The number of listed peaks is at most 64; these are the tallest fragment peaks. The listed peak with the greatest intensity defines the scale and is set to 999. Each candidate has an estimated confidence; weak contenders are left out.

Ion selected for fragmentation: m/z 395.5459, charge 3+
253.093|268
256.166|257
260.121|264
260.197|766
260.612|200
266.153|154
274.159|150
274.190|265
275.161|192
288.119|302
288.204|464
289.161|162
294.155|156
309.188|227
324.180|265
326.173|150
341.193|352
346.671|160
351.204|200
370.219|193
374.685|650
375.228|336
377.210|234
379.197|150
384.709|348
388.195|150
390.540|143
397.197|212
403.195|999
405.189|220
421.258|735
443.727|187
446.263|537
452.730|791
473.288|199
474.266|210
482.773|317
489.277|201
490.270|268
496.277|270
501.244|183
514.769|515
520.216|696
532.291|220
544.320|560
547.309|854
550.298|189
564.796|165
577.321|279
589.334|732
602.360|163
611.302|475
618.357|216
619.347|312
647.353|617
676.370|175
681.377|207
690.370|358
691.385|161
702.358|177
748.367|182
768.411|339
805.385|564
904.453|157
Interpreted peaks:
- y4+, 473.288
- y5+ +A, 544.320
- y6+ +H, 681.377
- y6++, 341.193
- y7+ +S, 768.411
- y7++, 384.709
- y9++ +M(ox)L, 514.769
- y9-CH4SO++, 482.773
- b8-NH3++, 405.189
Putative peptide: GVM(ox)LSHANIAR
Confidence: highly likely, 90%
Other possibilities: none
Modifications: oxidation on M3; Intensity explained: 15%; Bond coverage: 5 of 10; Source protein: Long-chain fatty acid--CoA ligase (BHS09_12170, A0AAE6FYI1); Protein positions: 186-196; Protein's organism: Myxococcus xanthus; Neutral mass: 1183.616 Da; Residues the ladder does not order: G1-V2, M3-L4, N8-R11

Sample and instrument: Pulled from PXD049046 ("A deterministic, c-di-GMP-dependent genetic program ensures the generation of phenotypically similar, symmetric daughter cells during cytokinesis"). Sample: Myxococcus xanthus. Sample details: material: cells; treatment: biotin 100 µM and cephalexin 35 µg/ml; time: 4 h; medium: 1% CTT liquid medium; extract: streptavidin enrichment of biotinylated proteins, on-bead tryptic digest. Proteolysis: trypsin. Instrument: Orbitrap Exploris 480; fragmentation: HCD.